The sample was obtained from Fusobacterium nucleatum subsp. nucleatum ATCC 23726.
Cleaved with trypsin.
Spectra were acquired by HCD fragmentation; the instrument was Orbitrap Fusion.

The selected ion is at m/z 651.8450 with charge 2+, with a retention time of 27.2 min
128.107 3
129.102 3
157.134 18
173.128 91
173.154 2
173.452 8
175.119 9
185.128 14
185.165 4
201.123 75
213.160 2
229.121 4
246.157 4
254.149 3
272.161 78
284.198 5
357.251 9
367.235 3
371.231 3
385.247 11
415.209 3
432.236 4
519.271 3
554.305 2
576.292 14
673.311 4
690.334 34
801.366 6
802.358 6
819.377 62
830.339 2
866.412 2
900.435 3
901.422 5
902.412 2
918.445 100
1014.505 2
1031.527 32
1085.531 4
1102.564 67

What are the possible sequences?
  TVAIVENGSWAR (near certain, 99%)

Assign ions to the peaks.
918.445 [y8] | 173.128 [a2] | 272.161 [b3] | 201.123 [b2] | 1102.564 [y10] | 819.377 [y7] | 690.334 [y6] | 1031.527 [y9] | 157.134 [internal AI-28] | 576.292 [y5] | 185.128 [internal AI] | 385.247 [b4] | 357.251 [a4] | 175.119 [y1] | 801.366 [y7-18] | 802.358 [y7-17] | 284.198 [internal VAI] | 901.422 [y8-17] | 432.236 [y3] | 185.165 [internal IV-28] | 1085.531 [y10-17] | 673.311 [y6-17] | 246.157 [y2] | 519.271 [y4] | 367.235 [b4-18] | 254.149 [b3-18] | 415.209 [y3-17] | 900.435 [y8-18] | 213.160 [internal IV] | 1014.505 [y9-17]

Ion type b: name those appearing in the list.
b2, b3 and b4.

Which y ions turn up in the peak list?
y1, y2, y3, y4, y5, y6, y7, y8, y9 and y10.